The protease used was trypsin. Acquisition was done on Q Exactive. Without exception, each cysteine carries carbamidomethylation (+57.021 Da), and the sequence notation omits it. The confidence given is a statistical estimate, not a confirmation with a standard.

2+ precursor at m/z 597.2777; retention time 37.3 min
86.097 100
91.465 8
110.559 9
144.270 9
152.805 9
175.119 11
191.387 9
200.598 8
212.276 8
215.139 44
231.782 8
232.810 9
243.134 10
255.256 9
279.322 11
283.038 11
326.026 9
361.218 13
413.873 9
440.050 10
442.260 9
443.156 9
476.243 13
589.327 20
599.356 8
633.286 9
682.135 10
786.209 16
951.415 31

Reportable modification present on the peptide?
No modifications to list.

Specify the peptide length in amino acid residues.
10 residues.

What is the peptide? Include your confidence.
IEDSCIDVSR [99%]

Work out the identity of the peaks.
[(86.097, "immonium L/I"), (215.139, "a2"), (951.415, "y8"), (589.327, "y5"), (361.218, "y3"), (476.243, "y4"), (175.119, "y1"), (243.134, "b2")]

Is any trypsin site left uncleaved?
No.

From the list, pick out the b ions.
b2.

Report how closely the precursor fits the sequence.
Calculation gives m/z 597.2770, hence an error of +1.2 ppm.

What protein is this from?
Cofilin-1-like (LOC115596464, A0A671YQQ7), residues 38 to 47.